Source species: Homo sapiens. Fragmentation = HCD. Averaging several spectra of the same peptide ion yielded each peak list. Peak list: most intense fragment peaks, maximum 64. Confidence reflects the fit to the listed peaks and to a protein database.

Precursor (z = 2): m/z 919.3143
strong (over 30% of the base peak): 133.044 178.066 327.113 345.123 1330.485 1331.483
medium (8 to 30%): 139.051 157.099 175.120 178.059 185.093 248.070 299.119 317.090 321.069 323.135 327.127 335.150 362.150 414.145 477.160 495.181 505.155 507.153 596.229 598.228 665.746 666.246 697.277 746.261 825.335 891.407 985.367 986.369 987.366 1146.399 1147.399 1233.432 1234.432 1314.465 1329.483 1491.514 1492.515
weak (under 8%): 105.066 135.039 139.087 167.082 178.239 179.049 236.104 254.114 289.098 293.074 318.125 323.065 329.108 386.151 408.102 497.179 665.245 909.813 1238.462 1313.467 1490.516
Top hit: TC(cam)C(cam)SPSC(cam)C(cam)QTTC(cam)C(cam)R
Assignment confidence: fairly confident, 90%
Lower-ranked matches: n/a
PTMs: carbamidomethylation on C2, carbamidomethylation on C3, carbamidomethylation on C7, carbamidomethylation on C8, carbamidomethylation on C12 and carbamidomethylation on C13
Formula: C64H108N24O27S6
Monoisotopic mass: 1836.6140 Da
Protein: Keratin-associated protein 4-2 (KRTAP4-2, Q9BYR5)
Protein's organism: Homo sapiens
Peaks accounted for:
175.12 y1+ +R
335.15 y2+ +C(cam)
495.18 y3+ +C(cam)
596.23 y4+ +T
697.28 y5+ +T
825.34 y6+ +Q
985.37 y7+ +C(cam)
1329.48 y10+ +PSC(cam)
665.25 y10++
318.13 y2-NH3+
133.04 imm C(cam)
986.37 y7+ isotope